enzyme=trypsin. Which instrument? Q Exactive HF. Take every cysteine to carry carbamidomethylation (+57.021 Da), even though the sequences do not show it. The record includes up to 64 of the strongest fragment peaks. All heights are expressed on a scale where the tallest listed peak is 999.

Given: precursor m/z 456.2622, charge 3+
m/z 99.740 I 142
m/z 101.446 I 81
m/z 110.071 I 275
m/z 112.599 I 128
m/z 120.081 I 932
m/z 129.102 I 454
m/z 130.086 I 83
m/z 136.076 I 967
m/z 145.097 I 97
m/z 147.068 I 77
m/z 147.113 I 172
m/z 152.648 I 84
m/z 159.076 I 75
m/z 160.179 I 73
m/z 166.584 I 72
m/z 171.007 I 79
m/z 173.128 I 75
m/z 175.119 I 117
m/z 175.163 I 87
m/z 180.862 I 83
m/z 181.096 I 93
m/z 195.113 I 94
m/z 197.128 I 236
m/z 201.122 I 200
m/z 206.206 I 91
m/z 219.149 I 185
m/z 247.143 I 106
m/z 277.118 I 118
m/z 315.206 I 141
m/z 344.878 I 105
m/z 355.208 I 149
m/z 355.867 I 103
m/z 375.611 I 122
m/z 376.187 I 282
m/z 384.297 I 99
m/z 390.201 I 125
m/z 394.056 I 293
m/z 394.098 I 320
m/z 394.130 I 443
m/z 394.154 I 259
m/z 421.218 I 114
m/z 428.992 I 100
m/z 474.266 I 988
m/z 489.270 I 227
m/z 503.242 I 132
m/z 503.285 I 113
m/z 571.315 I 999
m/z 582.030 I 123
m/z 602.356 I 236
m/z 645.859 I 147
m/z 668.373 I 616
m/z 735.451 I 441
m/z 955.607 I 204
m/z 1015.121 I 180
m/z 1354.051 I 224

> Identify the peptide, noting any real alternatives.
VFEILPPPPTTR
Match probability: 99%
Next best: none found

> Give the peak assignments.
- 175.119: y1
- 474.266: y4
- 571.315: y5
- 668.373: y6
- 247.143: b2
- 376.187: b3
- 489.270: b4
- 602.356: b5
- 219.149: a2
- 390.201: FEI internal
- 503.285: FEIL internal
- 120.081: imm F